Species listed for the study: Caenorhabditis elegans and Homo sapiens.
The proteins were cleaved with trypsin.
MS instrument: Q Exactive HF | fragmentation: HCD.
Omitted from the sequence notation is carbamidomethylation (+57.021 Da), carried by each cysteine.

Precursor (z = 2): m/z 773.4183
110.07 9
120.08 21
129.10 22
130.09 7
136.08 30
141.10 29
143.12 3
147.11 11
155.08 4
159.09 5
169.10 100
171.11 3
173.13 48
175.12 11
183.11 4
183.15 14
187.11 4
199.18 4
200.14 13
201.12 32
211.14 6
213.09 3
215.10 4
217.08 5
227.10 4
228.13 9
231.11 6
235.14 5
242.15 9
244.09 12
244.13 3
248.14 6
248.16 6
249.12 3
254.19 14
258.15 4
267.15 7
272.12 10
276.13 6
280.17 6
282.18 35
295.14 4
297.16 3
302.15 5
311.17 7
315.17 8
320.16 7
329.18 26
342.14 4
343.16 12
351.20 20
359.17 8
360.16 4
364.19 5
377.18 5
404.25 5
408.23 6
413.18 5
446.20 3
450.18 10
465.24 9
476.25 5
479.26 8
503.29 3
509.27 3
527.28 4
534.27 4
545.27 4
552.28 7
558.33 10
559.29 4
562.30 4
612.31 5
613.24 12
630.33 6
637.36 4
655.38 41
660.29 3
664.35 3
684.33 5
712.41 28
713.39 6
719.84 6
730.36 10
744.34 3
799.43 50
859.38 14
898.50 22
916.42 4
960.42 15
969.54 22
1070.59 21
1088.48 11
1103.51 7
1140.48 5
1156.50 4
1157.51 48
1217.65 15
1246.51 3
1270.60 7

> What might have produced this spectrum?
SLQFTAVSGPPGGVTK - confident, 99%

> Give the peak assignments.
147.11 (y1); 248.16 (y2); 404.25 (y4); 558.33 (y6); 655.38 (y7); 799.43 (y9); 898.50 (y10); 969.54 (y11); 1070.59 (y12); 1217.65 (y13); 201.12 (b2); 329.18 (b3); 476.25 (b4); 129.10 (y1-H2O); 130.09 (y1-NH3); 527.28 (y12-NH3^2+); 664.35 (y14-H2O^2+); 183.11 (b2-H2O); 311.17 (b3-H2O); 559.29 (b5-H2O); 630.33 (b6-H2O); 173.13 (a2); 244.13 (int VSG); 258.15 (int AVS); 302.15 (int FTA-H2O); 315.17 (int AVSG); 320.16 (int FTA); 359.17 (int QFT-H2O); 377.18 (int QFT); 408.23 (int PPGGV); 509.27 (int PPGGVT); 120.08 (Imm-F)